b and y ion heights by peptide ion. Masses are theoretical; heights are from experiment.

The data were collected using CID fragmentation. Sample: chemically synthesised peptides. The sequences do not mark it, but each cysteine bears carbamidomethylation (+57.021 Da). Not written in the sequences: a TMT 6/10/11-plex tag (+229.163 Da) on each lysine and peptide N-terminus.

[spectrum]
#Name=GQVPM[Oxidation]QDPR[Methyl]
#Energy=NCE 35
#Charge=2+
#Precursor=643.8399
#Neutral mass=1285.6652
mz	I	annotation
189.1346	3	y1
286.1874	83	y2
287.1917	14	b1
514.3187	5	b3
773.3610	2	y6
1000.4880	2	y8
1001.4924	100	b7

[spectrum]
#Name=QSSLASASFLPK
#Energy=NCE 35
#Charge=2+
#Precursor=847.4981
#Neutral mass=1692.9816
mz	I	annotation
358.2288	11	b1
376.2757	24	y1
445.2608	7	b2
446.2787	2	y6^2
473.3285	100	y2
532.2928	11	b3
586.4125	17	y3
625.3713	2	y10^2
645.3769	17	b4
716.4140	33	b5
733.4810	15	y4
803.4460	24	b6
820.5130	32	y5
874.4832	15	b7
891.5501	9	y6
961.5152	14	b8
978.5822	18	y7
1049.6193	19	y8
1108.5836	20	b9
1162.7034	5	y9
1221.6677	73	b10
1249.7354	6	y10
1318.7205	8	b11
1336.7673	10	y11

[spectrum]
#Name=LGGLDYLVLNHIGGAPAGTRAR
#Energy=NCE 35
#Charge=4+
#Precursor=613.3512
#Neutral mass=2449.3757
mz	I	annotation
252.1561	3	y4^2
280.6668	1	y5^2
286.1631	1	y9^3
316.1854	2	y6^2
343.2543	6	b1
364.7117	14	y7^2
388.5513	14	y12^3
400.2757	11	b2
402.2572	4	y3
426.5656	12	y13^3
428.7410	10	y9^2
457.2972	100	b3
464.2603	16	y14^3
497.2831	30	y15^3
503.3049	4	y4
513.7938	56	y11^2
534.9777	10	y16^3
560.3263	9	y5
570.3813	23	b4
582.3232	56	y12^2
589.3322	39	y17^3
627.6745	7	y18^3
631.3634	10	y6
639.3447	100	y13^2
665.3692	6	y19^3
684.3763	9	y20^3
685.4082	47	b5
695.8867	92	y14^2
703.3835	17	y21^3
712.9086	46	b11^2
728.4162	13	y7
735.7496	8	b20^3
745.4210	34	y15^2
759.4286	19	b21^3
769.4506	27	b12^2
797.9614	4	b13^2
799.4533	6	y8
801.9630	16	y16^2
826.4721	3	b14^2
848.4716	43	b6
856.4748	3	y9
861.9907	9	b15^2
883.4946	9	y17^2
913.4962	2	y10
941.0081	1	y18^2
961.5556	31	b7
997.5502	2	y19^2
1054.5717	4	y21^2
1060.6240	19	b8
1173.7081	6	b9
1287.7510	11	b10

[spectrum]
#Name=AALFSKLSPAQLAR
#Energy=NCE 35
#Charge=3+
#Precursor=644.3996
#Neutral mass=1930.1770
mz	I	annotation
246.1561	1	y2
301.2073	14	b1
359.2401	3	y3
371.7140	2	y7^2
372.2444	18	b2
428.2560	1	y8^2
485.3285	21	b3
487.2987	4	y4
538.8470	59	b6^2
558.3358	6	y5
595.3891	59	b7^2
606.8849	14	y9^2
632.3969	19	b4
650.4009	11	y10^2
655.3886	38	y6
687.4315	3	b9^2
719.4290	6	b5
722.9500	31	b10^2
723.9351	25	y11^2
742.4206	32	y7
780.4772	28	y12^2
786.9793	100	b11^2
815.9957	24	y13^2
843.5214	51	b12^2
855.5047	22	y8
879.0399	52	b13^2
1076.6869	2	b6
1189.7709	1	b7
1276.8030	3	b8
1299.7946	1	y10

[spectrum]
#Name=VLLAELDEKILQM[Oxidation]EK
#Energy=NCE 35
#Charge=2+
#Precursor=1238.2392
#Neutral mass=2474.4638
mz	I	annotation
376.2757	14	y1
442.3227	13	b2
505.3183	12	y2
555.4067	30	b3
626.4438	22	b4
652.3537	8	y3
682.4228	1	y7^2
735.4526	2	b9^2
746.9441	17	y8^2
755.4865	42	b5
780.4123	19	y4
804.4576	7	y9^2
848.5367	6	b11^2
860.9996	8	y10^2
868.5705	18	b6
893.4964	23	y5
912.5660	12	b12^2
925.5209	3	y11^2
961.0394	7	y12^2
983.5975	100	b7
986.0837	2	b13^2
1006.5804	11	y6
1017.5815	2	y13^2
1050.6050	24	b14^2
1074.1235	18	y14^2
1112.6400	36	b8
1363.8384	25	y7
1469.8979	34	b9
1492.8810	76	y8
1582.9821	59	b10
1607.9078	23	y9
1696.0660	68	b11
1720.9919	25	y10
1824.1246	40	b12
1850.0345	11	y11
1921.0717	18	y12
1971.1600	10	b13

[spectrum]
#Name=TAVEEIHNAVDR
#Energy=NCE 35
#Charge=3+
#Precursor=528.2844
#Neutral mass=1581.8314
mz	I	annotation
175.1190	15	y1
290.1459	3	y2
331.2179	2	b1
356.1803	89	y6^2
389.2143	11	y3
402.2550	5	b2
412.7223	73	y7^2
460.2514	36	y4
477.2436	14	y8^2
501.3234	17	b3
505.2794	70	b7^2
541.7649	1	y9^2
562.3009	43	b8^2
574.2944	100	y5
591.2991	1	y10^2
597.8195	30	b9^2
630.3660	29	b4
647.3536	13	b10^2
704.8671	45	b11^2
711.3533	49	y6
759.4086	95	b5
824.4373	5	y7
872.4927	60	b6
953.4799	1	y8

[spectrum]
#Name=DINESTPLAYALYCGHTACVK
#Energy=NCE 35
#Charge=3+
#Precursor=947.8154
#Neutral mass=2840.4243
mz	I	annotation
345.1971	8	b1
376.2757	42	y1
458.2812	9	b2
472.7629	8	y6^2
475.3441	22	y2
501.2736	7	y7^2
572.3242	26	b3
581.2889	18	y8^2
635.3748	54	y3
662.8206	24	y9^2
701.3668	38	b4
706.4119	92	y4
719.3627	12	y10^2
754.8812	19	y11^2
788.3987	22	b5
807.4596	96	y5
836.4128	18	y12^2
871.9314	65	y13^2
889.4465	100	b6
928.4734	7	y14^2
976.9998	32	y15^2
986.4992	3	b7
1001.5400	68	y7
1017.9933	19	b16^2
1027.5237	12	y16^2
1068.5171	57	b17^2
1071.0397	14	y17^2
1099.5833	27	b8
1104.0356	9	b18^2
1135.5610	8	y18^2
1161.5706	77	y8
1170.6204	62	b9
1184.0510	12	b19^2
1192.5824	15	y19^2
1233.5852	31	b20^2
1249.1245	7	y20^2
1324.6339	55	y9
1333.6837	35	b10
1404.7208	30	b11
1437.7180	19	y10
1508.7551	12	y11
1517.8049	26	b12
1671.8185	5	y12
1680.8682	14	b13
1742.8556	3	y13
1840.8989	5	b14
1897.9203	8	b15

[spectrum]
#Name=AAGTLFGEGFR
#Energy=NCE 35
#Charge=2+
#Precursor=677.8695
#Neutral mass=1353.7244
mz	I	annotation
301.2073	45	b1
322.1874	5	y2
356.6743	1	y6^2
372.2444	26	b2
379.2088	89	y3
429.2659	14	b3
463.7402	6	y8^2
492.2509	2	y9^2
508.2514	5	y4
530.3136	46	b4
565.2729	21	y5
643.3976	66	b5
712.3413	21	y6
790.4661	50	b6
825.4254	19	y7
847.4875	31	b7
926.4730	13	y8
976.5301	100	b8
983.4945	58	y9
1033.5516	31	b9
1054.5316	69	y10
1180.6200	22	b10

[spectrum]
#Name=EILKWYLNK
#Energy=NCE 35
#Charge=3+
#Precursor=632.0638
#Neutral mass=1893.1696
mz	I	annotation
359.2128	28	b1
376.2757	35	y1
383.7367	1	y4^2
471.8231	69	b4^2
472.2969	56	b2
476.7763	2	y5^2
490.3187	45	y2
564.8627	81	b5^2
585.3809	23	b3
603.4027	100	y3
646.3943	76	b6^2
655.4053	32	y6^2
702.9364	54	b7^2
711.9473	54	y7^2
759.9579	21	b8^2
766.4661	44	y4
768.4893	81	y8^2
942.6389	6	b4
952.5453	35	y5
1128.7181	3	b5
1291.7815	2	b6
1404.8655	2	b7

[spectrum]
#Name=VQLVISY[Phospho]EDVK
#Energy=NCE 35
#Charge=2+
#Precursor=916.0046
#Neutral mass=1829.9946
mz	I	annotation
329.2386	20	b1
376.2757	49	y1
457.2972	35	b2
475.3441	95	y2
570.3813	49	b3
590.3711	13	y3
669.4497	81	b4
687.8596	3	y9^2
719.4137	10	y4
751.8889	3	y10^2
782.5338	54	b5
869.5658	23	b6
962.4434	15	y5
1049.4753	50	y6
1112.5955	3	b7
1162.5594	68	y7
1241.6381	10	b8
1261.6278	32	y8
1356.6649	100	b9
1374.7119	24	y9
1455.7334	31	b10

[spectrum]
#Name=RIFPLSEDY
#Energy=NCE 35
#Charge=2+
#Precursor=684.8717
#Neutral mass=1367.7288
mz	I	annotation
297.1081	2	y2
372.2419	1	b4^2
386.2713	2	b1
428.7840	4	b5^2
472.3000	3	b6^2
499.3554	1	b2
513.1827	1	y4
536.8213	13	b7^2
594.3347	100	b8^2
646.4238	8	b3
723.3196	5	y6
856.5606	4	b5
870.3880	1	y7
943.5927	2	b6
1072.6353	3	b7
1187.6622	1	b8

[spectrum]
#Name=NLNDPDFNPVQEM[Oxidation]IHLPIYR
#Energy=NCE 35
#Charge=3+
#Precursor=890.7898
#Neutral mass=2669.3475
mz	I	annotation
344.2131	5	b1
456.2767	3	y7^2
529.7944	8	y8^2
548.3191	84	y4
571.3401	11	b3
594.3157	5	y9^2
658.3450	5	y10^2
661.4032	34	y5
686.3671	100	b4
756.4056	39	y12^2
783.4199	5	b5
798.4621	39	y6
813.4271	8	y13^2
898.4468	21	b6
911.5461	8	y7
993.0011	74	y16^2
1005.4830	42	b15^2
1045.5151	16	b7
1058.5815	8	y8
1062.0251	61	b16^2
1107.5360	3	y18^2
1110.5515	11	b17^2
1159.5581	42	b8
1164.0781	5	y19^2
1167.0935	5	b18^2
1187.6241	11	y9
1248.6251	13	b19^2
1256.6108	18	b9
1315.6827	11	y10
1355.6793	11	b10
1483.7379	5	b11
1511.8040	5	y12
1625.8468	5	y13

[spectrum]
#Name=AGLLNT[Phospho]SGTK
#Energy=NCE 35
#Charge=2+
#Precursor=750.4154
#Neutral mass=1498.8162
mz	I	annotation
301.2073	10	b1
358.2288	9	b2
376.2757	23	y1
471.3128	21	b3
477.3234	6	y2
515.2626	1	y7^2
534.3448	16	y3
584.3969	22	b4
600.3154	2	y9^2
621.3769	100	y4
698.4398	24	b5
802.3909	4	y5
879.4539	4	b6
916.4338	6	y6
966.4859	1	b7
1023.5073	3	b8
1029.5179	8	y7
1124.5551	6	b9
1142.6019	4	y8
1199.6234	7	y9

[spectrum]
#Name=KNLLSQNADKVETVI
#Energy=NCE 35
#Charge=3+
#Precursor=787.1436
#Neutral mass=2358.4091
mz	I	annotation
294.2177	2	b1^2
351.2392	10	b2^2
407.7812	24	b3^2
464.3232	44	b4^2
507.8392	22	b5^2
516.8105	5	y7^2
571.8685	34	b6^2
587.4281	5	b1
628.8900	46	b7^2
664.4086	41	b8^2
673.3799	10	y10^2
701.4710	27	b2
721.9220	100	b9^2
814.5551	7	b3
887.0014	5	y14^2
900.5510	29	b10^2
917.5869	34	y6
927.6392	15	b4
950.0851	32	b11^2
1014.6712	44	b5
1032.6139	22	y7
1065.1302	22	b13^2
1103.6510	32	y8
1114.6646	5	b14^2
1142.7297	5	b6
1217.6938	10	y9
1256.7727	2	b7
1327.8098	2	b8
1345.7524	2	y10
1432.7845	10	y11
1442.8368	5	b9